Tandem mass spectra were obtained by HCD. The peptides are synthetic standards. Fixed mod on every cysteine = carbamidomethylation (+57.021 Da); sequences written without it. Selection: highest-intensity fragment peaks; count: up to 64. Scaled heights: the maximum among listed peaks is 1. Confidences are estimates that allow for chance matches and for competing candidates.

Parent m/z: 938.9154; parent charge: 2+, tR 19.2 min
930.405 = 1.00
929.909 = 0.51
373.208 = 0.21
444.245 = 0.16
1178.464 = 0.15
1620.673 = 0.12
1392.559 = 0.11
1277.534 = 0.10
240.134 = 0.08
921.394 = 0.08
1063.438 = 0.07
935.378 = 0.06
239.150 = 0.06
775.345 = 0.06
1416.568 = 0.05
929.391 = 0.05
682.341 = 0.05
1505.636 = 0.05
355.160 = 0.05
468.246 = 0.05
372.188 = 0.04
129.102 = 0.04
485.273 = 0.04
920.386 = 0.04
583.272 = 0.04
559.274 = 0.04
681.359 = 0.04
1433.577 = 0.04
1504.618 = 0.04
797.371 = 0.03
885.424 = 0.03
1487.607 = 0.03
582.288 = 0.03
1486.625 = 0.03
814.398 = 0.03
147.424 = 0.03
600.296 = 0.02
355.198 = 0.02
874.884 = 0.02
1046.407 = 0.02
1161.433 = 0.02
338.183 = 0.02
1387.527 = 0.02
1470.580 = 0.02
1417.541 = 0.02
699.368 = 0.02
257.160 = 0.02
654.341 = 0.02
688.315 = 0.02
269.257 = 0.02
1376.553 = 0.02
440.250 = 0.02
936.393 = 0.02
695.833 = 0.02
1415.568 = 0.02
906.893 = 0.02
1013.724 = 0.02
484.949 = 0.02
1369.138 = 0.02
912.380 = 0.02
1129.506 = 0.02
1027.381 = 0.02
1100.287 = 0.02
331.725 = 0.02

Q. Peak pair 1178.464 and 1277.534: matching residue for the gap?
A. Subtraction gives 99.070, which matches the residue mass of valine (V) (99.068).

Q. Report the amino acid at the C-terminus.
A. That is lysine (K).

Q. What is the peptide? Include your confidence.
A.
1. QKDIDVDQCSEDAPEK - 99%

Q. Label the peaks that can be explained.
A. y3+ (373.208); y4+ (444.245); y5+ (559.274); y6+ (688.315); y7+ (775.345); y8+ (935.378); y9+ (1063.438); y10+ (1178.464); y11+ (1277.534); y12+ (1392.559); y13+ (1505.636); y14+ (1620.673); y15++ (874.884); b2+ (257.160); b3+ (372.188); b4+ (485.273); b5+ (600.296); b6+ (699.368); b7+ (814.398); b12+ (1433.577); b13+ (1504.618); y1-H2O+ (129.102); y3-H2O+ (355.198); y9-NH3+ (1046.407); y10-NH3+ (1161.433); b2-H2O+ (239.150); b2-NH3+ (240.134); b3-NH3+ (355.160); b4-NH3+ (468.246); b5-H2O+ (582.288); b5-NH3+ (583.272); b6-H2O+ (681.359); b6-NH3+ (682.341); b7-NH3+ (797.371); b12-H2O+ (1415.568); b12-NH3+ (1416.568); b13-H2O+ (1486.625); b13-NH3+ (1487.607); prec-H2O++ (929.909); prec-NH3++ (930.405)

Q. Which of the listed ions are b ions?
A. b2, b3, b4, b5, b6, b7, b12 and b13.